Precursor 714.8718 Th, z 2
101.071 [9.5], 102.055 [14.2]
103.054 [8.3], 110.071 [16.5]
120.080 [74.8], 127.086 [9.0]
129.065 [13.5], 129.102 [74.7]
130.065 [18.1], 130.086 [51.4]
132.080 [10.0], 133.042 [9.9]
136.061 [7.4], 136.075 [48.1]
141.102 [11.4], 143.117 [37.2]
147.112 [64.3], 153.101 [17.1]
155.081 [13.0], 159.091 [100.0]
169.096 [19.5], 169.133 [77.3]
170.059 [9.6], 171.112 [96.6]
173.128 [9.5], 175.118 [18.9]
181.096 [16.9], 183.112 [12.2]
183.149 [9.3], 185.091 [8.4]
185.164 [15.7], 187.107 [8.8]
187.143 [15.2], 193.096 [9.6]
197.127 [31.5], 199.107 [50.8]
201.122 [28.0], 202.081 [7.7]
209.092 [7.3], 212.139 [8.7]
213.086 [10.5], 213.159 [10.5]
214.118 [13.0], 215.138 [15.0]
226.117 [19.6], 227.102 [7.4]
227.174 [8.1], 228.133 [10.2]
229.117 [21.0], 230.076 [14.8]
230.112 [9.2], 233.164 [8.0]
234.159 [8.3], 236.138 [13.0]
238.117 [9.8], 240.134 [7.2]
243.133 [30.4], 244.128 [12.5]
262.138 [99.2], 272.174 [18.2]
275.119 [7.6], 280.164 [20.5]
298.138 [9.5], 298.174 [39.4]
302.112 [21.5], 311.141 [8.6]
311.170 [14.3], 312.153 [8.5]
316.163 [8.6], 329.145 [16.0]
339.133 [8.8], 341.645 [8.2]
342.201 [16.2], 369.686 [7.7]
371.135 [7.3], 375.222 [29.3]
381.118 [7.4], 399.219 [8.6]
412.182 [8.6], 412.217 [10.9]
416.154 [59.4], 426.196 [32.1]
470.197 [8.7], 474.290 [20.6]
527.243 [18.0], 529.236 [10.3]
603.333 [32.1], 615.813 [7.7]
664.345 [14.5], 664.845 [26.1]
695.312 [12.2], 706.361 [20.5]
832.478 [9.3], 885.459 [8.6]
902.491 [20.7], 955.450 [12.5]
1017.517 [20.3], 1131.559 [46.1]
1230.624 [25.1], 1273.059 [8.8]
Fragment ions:
| m/z | ion |
|---|---|
| 147.112 | y1 +K |
| 262.138 | y2 +D |
| 375.222 | y3 +I |
| 474.290 | y4 +V |
| 603.333 | y5 +E |
| 902.491 | y7 +WI |
| 1017.517 | y8 +D |
| 1131.559 | y9 +N |
| 1230.624 | y10 +V |
| 615.813 | y10++ |
| 664.345 | y11++ +P |
| 199.107 | b2 +TP |
| 298.174 | b3 +V |
| 412.217 | b4 +N |
| 527.243 | b5 +D |
| 955.450 | b8 +WIE |
| 129.102 | y1-H2O |
| 130.086 | y1-NH3 |
| 244.128 | y2-H2O |
| 885.459 | y7-NH3 |
| 181.096 | b2-H2O |
| 280.164 | b3-H2O |
| 695.312 | b6-H2O |
| 171.112 | a2 |
| 706.361 | precursor-NH3++ |
| 169.133 | int PV-CO |
| 185.164 | int VI-CO |
| 197.127 | int PV |
| 201.122 | int EV-CO |
| 202.081 | int ND-CO |
| 213.159 | int VI |
| 214.118 | int VN |
| 215.138 | int IE-CO |
| 229.117 | int EV |
| 230.076 | int ND |
| 243.133 | int IE |
| 302.112 | int DW |
| 311.170 | int PVN |
| 329.145 | int VND |
| 342.201 | int IEV |
| 416.154 | int NDW |
| 426.196 | int PVND |
| 529.236 | int NDWI |
| 102.055 | immonium E |
| 159.091 | immonium W |
Likeliest peptide: TPVNDWIEVIDK (confidence 0.99)
Mass error: -0.4 ppm
Explained intensity: 66%
Cleavages seen: 10 of 11
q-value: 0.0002
Neutral mass: 1427.729 Da

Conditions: The sample was taken from Brugia malayi. The study maps N-linked glycosylation sites across the proteome of the filarial parasite Brugia malayi at three host stages: adult female worms, adult male worms and microfilariae. Tryptic peptides were deglycosylated with PNGase F in 18O water, either without enrichment (total) or after Fbs1-GYR enrichment of N-glycopeptides. Each stage sample was a pooled lysate analysed in technical triplicate. Sample details: material: microfilariae; time: microfilariae; treatment: PNGase F deglycosylation in 18O water; extract: total tryptic peptides (no enrichment). Digestion of the proteins employed trypsin. Fragmentation was carried out by HCD, with Q Exactive as the instrument.